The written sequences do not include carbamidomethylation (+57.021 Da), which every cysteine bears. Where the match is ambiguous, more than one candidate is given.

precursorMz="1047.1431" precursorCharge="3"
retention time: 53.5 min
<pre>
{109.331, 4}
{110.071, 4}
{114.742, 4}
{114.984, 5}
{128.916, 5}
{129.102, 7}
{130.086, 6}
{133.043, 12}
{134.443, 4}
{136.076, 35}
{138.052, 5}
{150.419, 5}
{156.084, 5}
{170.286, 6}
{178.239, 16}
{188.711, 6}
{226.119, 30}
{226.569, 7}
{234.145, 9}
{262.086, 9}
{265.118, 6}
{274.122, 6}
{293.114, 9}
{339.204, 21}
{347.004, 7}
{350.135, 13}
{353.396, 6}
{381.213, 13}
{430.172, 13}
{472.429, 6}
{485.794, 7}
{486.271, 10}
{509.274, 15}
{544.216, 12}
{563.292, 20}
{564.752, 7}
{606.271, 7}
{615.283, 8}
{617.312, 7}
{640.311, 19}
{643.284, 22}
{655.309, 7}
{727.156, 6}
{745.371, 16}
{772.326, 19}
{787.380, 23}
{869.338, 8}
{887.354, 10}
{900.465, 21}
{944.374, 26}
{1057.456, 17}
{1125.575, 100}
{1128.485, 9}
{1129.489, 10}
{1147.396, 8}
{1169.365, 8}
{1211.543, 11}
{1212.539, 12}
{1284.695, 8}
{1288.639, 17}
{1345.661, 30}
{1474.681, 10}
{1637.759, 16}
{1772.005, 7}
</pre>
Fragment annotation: 234.145 (y2+); 381.213 (y3+); 509.274 (y4+); 640.311 (y5+); 787.380 (y6+); 900.465 (y7+); 1125.575 (y9+); 563.292 (y9++); 1288.639 (y10+); 1345.661 (y11+); 1637.759 (y13+); 293.114 (b2+); 430.172 (b3+); 544.216 (b4+); 643.284 (b5+); 772.326 (b6+); 887.354 (b7+); 944.374 (b8+); 1057.456 (b9+); 564.752 (b10++); 129.102 (y1-H2O+); 130.086 (y1-NH3+); 869.338 (b7-H2O+); 1211.543 (b11-H2O+); 606.271 (b11-H2O++); 265.118 (a2+); 226.119 (int. PQ); 262.086 (int. TC); 274.122 (int. CL); 339.204 (int. PQL); 350.135 (int. YEG); 486.271 (int. PQLF); 617.312 (int. PQLFM); 745.371 (int. PQLFMQ); 110.071 (immonium H); 133.043 (immonium C(cam)); 136.076 (immonium Y); 1212.539 (b11-H2O+ isotope)
Candidate peptides: {"EYHNVEN[Deamidated]GIATCLYEGYPQLFMQFSK": "99%"}
PTMs: deamidation on N7; Molecular formula: C142H203N33O44S2; Theoretical neutral mass: 3138.4103 Da; Cleavages seen: 19 of 25; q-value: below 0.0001; Measured neutral mass: 3138.407 Da

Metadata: Species: Prevotella intermedia ATCC 25611 = DSM 20706. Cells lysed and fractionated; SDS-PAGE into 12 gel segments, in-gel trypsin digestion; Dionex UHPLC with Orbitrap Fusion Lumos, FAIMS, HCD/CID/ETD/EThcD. Experimental condition: strain: ATCC 25611. Digestion enzyme: trypsin. Spectra from Orbitrap Fusion Lumos, fragmentation method HCD.